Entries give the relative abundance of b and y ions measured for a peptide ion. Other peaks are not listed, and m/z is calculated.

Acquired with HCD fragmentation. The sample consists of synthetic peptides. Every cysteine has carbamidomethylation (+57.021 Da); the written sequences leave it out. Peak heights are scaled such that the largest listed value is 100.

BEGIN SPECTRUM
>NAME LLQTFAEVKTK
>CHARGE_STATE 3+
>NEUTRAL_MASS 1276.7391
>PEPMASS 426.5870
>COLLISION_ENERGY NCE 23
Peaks
147.113 (int. 4.8) (y1)
227.175 (int. 35.3) (b2)
238.166 (int. 3.9) (y4^2+)
248.160 (int. 3.7) (y2)
338.205 (int. 5.3) (y6^2+)
355.234 (int. 4.4) (b3)
376.255 (int. 3.6) (y3)
411.740 (int. 8.5) (y7^2+)
456.282 (int. 2.1) (b4)
462.263 (int. 30.4) (y8^2+)
475.324 (int. 6.5) (y4)
526.293 (int. 100.0) (y9^2+)
582.835 (int. 48.1) (y10^2+)
604.366 (int. 7.6) (y5)
675.404 (int. 10.6) (y6)
822.472 (int. 7.8) (y7)
923.520 (int. 6.5) (y8)
END SPECTRUM

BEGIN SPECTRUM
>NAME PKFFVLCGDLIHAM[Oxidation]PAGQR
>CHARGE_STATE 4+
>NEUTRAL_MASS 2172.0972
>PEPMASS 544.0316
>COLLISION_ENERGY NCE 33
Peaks
175.119 (int. 13.2) (y1)
226.155 (int. 23.8) (b2)
264.648 (int. 4.4) (y5^2+)
295.145 (int. 19.1) (y8^3+)
310.184 (int. 2.0) (b5^2+)
360.199 (int. 19.3) (y3)
373.223 (int. 14.8) (b3)
431.236 (int. 7.1) (y4)
442.214 (int. 70.0) (y8^2+)
476.588 (int. 1.2) (b12^3+)
481.227 (int. 13.0) (y13^3+)
498.756 (int. 21.5) (y9^2+)
500.267 (int. 2.0) (b13^3+)
520.292 (int. 22.3) (b4)
528.289 (int. 100.0) (y5)
532.765 (int. 1.2) (b9^2+)
555.298 (int. 22.9) (y10^2+)
612.811 (int. 17.2) (y11^2+)
619.360 (int. 44.6) (b5)
641.322 (int. 81.3) (y12^2+)
675.324 (int. 25.0) (y6)
714.379 (int. 4.6) (b12^2+)
721.337 (int. 85.1) (y13^2+)
732.444 (int. 15.4) (b6)
746.361 (int. 63.4) (y7)
777.879 (int. 17.2) (y14^2+)
883.420 (int. 55.1) (y8)
996.504 (int. 9.8) (y9)
1109.588 (int. 1.7) (y10)
END SPECTRUM

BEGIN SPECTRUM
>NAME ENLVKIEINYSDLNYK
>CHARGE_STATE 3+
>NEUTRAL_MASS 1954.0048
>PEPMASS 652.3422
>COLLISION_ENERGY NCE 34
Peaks
147.113 (int. 19.9) (y1)
244.093 (int. 25.2) (b2)
310.176 (int. 23.3) (y2)
357.177 (int. 17.3) (b3)
424.219 (int. 24.8) (y3)
456.245 (int. 5.1) (b4)
537.303 (int. 23.8) (y4)
629.801 (int. 2.4) (y10^2+)
652.330 (int. 100.0) (y5)
697.424 (int. 8.5) (b6)
739.362 (int. 54.1) (y6)
750.391 (int. 7.5) (y12^2+)
799.925 (int. 2.2) (y13^2+)
826.467 (int. 11.6) (b7)
902.425 (int. 26.6) (y7)
939.551 (int. 3.5) (b8)
1016.468 (int. 17.3) (y8)
1053.594 (int. 3.5) (b9)
1129.552 (int. 3.4) (y9)
1258.595 (int. 6.2) (y10)
1371.679 (int. 2.5) (y11)
END SPECTRUM

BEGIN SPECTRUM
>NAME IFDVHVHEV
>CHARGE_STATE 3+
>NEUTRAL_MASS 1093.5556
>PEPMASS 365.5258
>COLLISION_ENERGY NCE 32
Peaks
118.086 (int. 31.1) (y1)
247.129 (int. 6.1) (y2)
261.160 (int. 7.4) (b2)
310.661 (int. 57.8) (y5^2+)
360.195 (int. 25.4) (y6^2+)
384.188 (int. 100.0) (y3)
417.709 (int. 13.2) (y7^2+)
483.256 (int. 25.9) (y4)
491.243 (int. 7.2) (y8^2+)
620.315 (int. 49.1) (y5)
719.383 (int. 13.3) (y6)
834.410 (int. 13.5) (y7)
END SPECTRUM

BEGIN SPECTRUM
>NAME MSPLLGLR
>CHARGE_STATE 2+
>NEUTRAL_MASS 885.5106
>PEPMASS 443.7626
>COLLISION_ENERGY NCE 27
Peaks
175.119 (int. 2.9) (y1)
219.080 (int. 13.7) (b2)
288.203 (int. 1.4) (y2)
334.726 (int. 100.0) (y6^2+)
345.224 (int. 17.4) (y3)
378.242 (int. 5.5) (y7^2+)
429.217 (int. 1.1) (b4)
458.309 (int. 40.2) (y4)
542.301 (int. 0.6) (b5)
571.393 (int. 19.3) (y5)
668.445 (int. 61.2) (y6)
755.477 (int. 16.1) (y7)
END SPECTRUM

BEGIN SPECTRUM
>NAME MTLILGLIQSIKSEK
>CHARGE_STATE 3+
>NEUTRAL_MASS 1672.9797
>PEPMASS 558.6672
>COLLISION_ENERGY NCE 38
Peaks
147.113 (int. 28.1) (y1)
233.095 (int. 74.8) (b2)
276.155 (int. 8.0) (y2)
346.180 (int. 34.3) (b3)
363.187 (int. 58.3) (y3)
410.232 (int. 10.4) (y7^2+)
459.264 (int. 9.4) (b4)
466.774 (int. 29.8) (y8^2+)
491.282 (int. 64.6) (y4)
523.316 (int. 8.9) (y9^2+)
551.827 (int. 56.0) (y10^2+)
604.366 (int. 29.4) (y5)
608.369 (int. 48.4) (y11^2+)
629.369 (int. 3.7) (b6)
664.911 (int. 9.7) (y12^2+)
691.398 (int. 100.0) (y6)
721.453 (int. 2.4) (y13^2+)
742.453 (int. 1.4) (b7)
819.457 (int. 85.3) (y7)
932.541 (int. 70.7) (y8)
1045.625 (int. 11.9) (y9)
1070.628 (int. 2.2) (b10)
1102.647 (int. 68.5) (y10)
1215.731 (int. 33.1) (y11)
1328.815 (int. 5.1) (y12)
END SPECTRUM

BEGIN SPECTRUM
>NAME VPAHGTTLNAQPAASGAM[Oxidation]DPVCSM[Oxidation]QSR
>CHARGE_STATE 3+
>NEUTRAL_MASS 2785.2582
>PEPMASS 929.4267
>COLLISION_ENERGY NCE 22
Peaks
175.119 (int. 5.1) (y1)
197.128 (int. 3.3) (b2)
262.151 (int. 6.9) (y2)
390.210 (int. 4.5) (y3)
446.238 (int. 4.7) (b9^2+)
481.756 (int. 6.5) (b10^2+)
490.718 (int. 16.7) (y8^2+)
545.786 (int. 25.0) (b11^2+)
548.232 (int. 6.0) (y9^2+)
621.749 (int. 15.1) (y10^2+)
624.277 (int. 21.0) (y5)
629.831 (int. 15.5) (b13^2+)
657.268 (int. 5.8) (y11^2+)
665.349 (int. 13.7) (b14^2+)
685.779 (int. 17.3) (y12^2+)
708.865 (int. 11.0) (b15^2+)
729.294 (int. 16.5) (y13^2+)
764.813 (int. 12.1) (y14^2+)
772.894 (int. 18.7) (b17^2+)
777.425 (int. 4.6) (b8)
784.308 (int. 24.6) (y6)
846.412 (int. 15.6) (b18^2+)
848.858 (int. 100.0) (y16^2+)
883.376 (int. 6.6) (y7)
891.468 (int. 6.9) (b9)
903.926 (int. 26.1) (b19^2+)
912.887 (int. 5.5) (y17^2+)
948.406 (int. 5.6) (y18^2+)
962.505 (int. 11.7) (b10)
980.429 (int. 35.8) (y8)
1001.986 (int. 12.9) (b21^2+)
1005.427 (int. 8.9) (y19^2+)
1082.001 (int. 6.1) (b22^2+)
1090.564 (int. 71.9) (b11)
1095.456 (int. 21.3) (y9)
1242.491 (int. 16.9) (y10)
1258.654 (int. 7.0) (b13)
1329.691 (int. 8.8) (b14)
1370.550 (int. 17.3) (y12)
1416.723 (int. 7.8) (b15)
1457.582 (int. 13.1) (y13)
1696.709 (int. 5.1) (y16)
END SPECTRUM

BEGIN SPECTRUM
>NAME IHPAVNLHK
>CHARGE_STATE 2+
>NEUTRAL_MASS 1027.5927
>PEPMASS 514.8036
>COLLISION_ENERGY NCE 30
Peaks
147.113 (int. 2.5) (y1)
251.150 (int. 66.9) (b2)
284.172 (int. 4.3) (y2)
348.203 (int. 0.4) (b3)
389.732 (int. 5.1) (y7^2+)
397.256 (int. 1.3) (y3)
441.751 (int. 0.3) (b8^2+)
458.262 (int. 8.4) (y8^2+)
511.299 (int. 2.2) (y4)
610.367 (int. 1.9) (y5)
632.352 (int. 10.5) (b6)
681.404 (int. 2.7) (y6)
745.436 (int. 1.0) (b7)
778.457 (int. 100.0) (y7)
882.494 (int. 0.4) (b8)
END SPECTRUM

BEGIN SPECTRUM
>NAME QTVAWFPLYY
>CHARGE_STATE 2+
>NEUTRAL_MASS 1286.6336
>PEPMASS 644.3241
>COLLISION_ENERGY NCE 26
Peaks
182.081 (int. 58.3) (y1)
345.145 (int. 100.0) (y2)
555.281 (int. 53.1) (y4)
586.298 (int. 20.3) (b5)
702.350 (int. 25.3) (y5)
733.367 (int. 60.5) (b6)
830.420 (int. 11.0) (b7)
943.504 (int. 77.2) (b8)
1106.567 (int. 12.9) (b9)
END SPECTRUM

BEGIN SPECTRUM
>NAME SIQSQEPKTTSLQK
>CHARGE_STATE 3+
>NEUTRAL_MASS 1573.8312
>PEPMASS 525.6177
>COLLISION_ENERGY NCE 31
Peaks
147.113 (int. 18.4) (y1)
201.123 (int. 27.9) (b2)
275.171 (int. 5.7) (y2)
329.182 (int. 3.0) (b3)
388.255 (int. 1.7) (y3)
451.769 (int. 13.6) (y8^2+)
475.287 (int. 3.6) (y4)
516.290 (int. 2.9) (y9^2+)
576.335 (int. 3.7) (y5)
580.320 (int. 5.9) (y10^2+)
623.836 (int. 56.5) (y11^2+)
677.383 (int. 6.5) (y6)
687.865 (int. 100.0) (y12^2+)
902.531 (int. 30.4) (y8)
1031.573 (int. 5.0) (y9)
1100.558 (int. 2.5) (b10)
1159.632 (int. 1.4) (y10)
END SPECTRUM

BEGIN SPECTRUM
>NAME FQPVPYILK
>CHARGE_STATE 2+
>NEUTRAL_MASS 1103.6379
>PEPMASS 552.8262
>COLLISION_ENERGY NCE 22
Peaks
147.113 (int. 0.6) (y1)
260.197 (int. 0.3) (y2)
276.134 (int. 58.2) (b2)
415.263 (int. 15.5) (y7^2+)
472.255 (int. 1.4) (b4)
479.292 (int. 0.7) (y8^2+)
633.397 (int. 9.1) (y5)
732.465 (int. 0.8) (y6)
829.518 (int. 100.0) (y7)
END SPECTRUM

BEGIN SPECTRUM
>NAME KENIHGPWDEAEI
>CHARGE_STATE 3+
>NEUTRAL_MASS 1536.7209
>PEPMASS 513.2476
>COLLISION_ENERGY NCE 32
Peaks
132.102 (int. 100.0) (y1)
258.145 (int. 3.6) (b2)
261.145 (int. 4.1) (y2)
340.180 (int. 3.0) (b6^2+)
372.188 (int. 3.7) (b3)
388.706 (int. 2.2) (b7^2+)
481.746 (int. 8.2) (b8^2+)
485.272 (int. 7.3) (b4)
539.259 (int. 52.9) (b9^2+)
603.781 (int. 53.2) (b10^2+)
622.331 (int. 18.4) (b5)
639.299 (int. 39.5) (b11^2+)
679.352 (int. 4.9) (b6)
703.820 (int. 13.6) (b12^2+)
962.484 (int. 3.2) (b8)
1077.511 (int. 3.1) (b9)
1206.554 (int. 1.5) (b10)
1277.591 (int. 1.5) (b11)
END SPECTRUM

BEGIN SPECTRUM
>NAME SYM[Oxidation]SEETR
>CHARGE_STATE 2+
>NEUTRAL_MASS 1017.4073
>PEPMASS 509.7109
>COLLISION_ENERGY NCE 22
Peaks
175.119 (int. 5.1) (y1)
251.103 (int. 34.4) (b2)
276.167 (int. 10.1) (y2)
384.663 (int. 51.7) (y6^2+)
398.138 (int. 13.2) (b3)
405.209 (int. 8.3) (y3)
466.195 (int. 20.3) (y7^2+)
485.170 (int. 2.3) (b4)
534.252 (int. 9.0) (y4)
614.213 (int. 1.0) (b5)
621.284 (int. 69.2) (y5)
743.255 (int. 1.3) (b6)
768.319 (int. 100.0) (y6)
END SPECTRUM

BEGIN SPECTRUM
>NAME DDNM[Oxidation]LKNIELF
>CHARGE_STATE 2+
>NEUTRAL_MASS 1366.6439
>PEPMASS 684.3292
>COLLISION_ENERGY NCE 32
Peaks
166.086 (int. 100.0) (y1)
231.061 (int. 8.4) (b2)
279.170 (int. 76.1) (y2)
345.104 (int. 16.0) (b3)
408.213 (int. 1.3) (y3)
424.184 (int. 13.1) (b7^2+)
480.726 (int. 10.9) (b8^2+)
492.139 (int. 52.4) (b4)
545.248 (int. 7.5) (b9^2+)
601.790 (int. 1.2) (b10^2+)
605.224 (int. 23.1) (b5)
733.319 (int. 13.6) (b6)
763.435 (int. 7.4) (y6)
847.361 (int. 50.7) (b7)
876.519 (int. 3.7) (y7)
960.445 (int. 36.9) (b8)
1089.488 (int. 57.3) (b9)
1202.572 (int. 5.2) (b10)
END SPECTRUM